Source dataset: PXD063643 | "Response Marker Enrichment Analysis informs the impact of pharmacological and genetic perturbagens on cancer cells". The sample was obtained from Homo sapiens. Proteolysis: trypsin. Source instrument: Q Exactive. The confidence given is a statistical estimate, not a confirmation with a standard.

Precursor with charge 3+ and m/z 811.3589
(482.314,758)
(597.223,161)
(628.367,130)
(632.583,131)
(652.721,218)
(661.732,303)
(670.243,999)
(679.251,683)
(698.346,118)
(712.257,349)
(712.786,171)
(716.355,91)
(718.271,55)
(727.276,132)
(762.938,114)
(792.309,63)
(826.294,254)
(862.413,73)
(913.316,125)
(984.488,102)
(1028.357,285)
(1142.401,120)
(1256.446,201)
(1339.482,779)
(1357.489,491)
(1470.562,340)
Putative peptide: HDSEQDNSDNNTIFVQGLGENV
Estimated confidence: high
Modified residues: none | Formula: C99H150N30O42 | Calculated mass: 2431.0524 Da | Share of listed intensity explained: 71% | Bond coverage: 10 of 21 | Neutral mass: 2431.055 Da | Termini: one end was not made by the enzyme | Stretches of unproven order: H1-Q5, F14-V15, Q16-V22
Ions assigned: b(5) = 597.223, b(12)-H2O++ = 670.243, b(12)++ = 679.251, y(7)-H2O = 698.346, b(6) = 712.257, y(7) = 716.355, b(13)-NH3++ = 727.276, b(7) = 826.294, b(8) = 913.316, b(9) = 1028.357, b(10) = 1142.401, b(11) = 1256.446, b(12)-H2O = 1339.482, b(12) = 1357.489, b(13) = 1470.562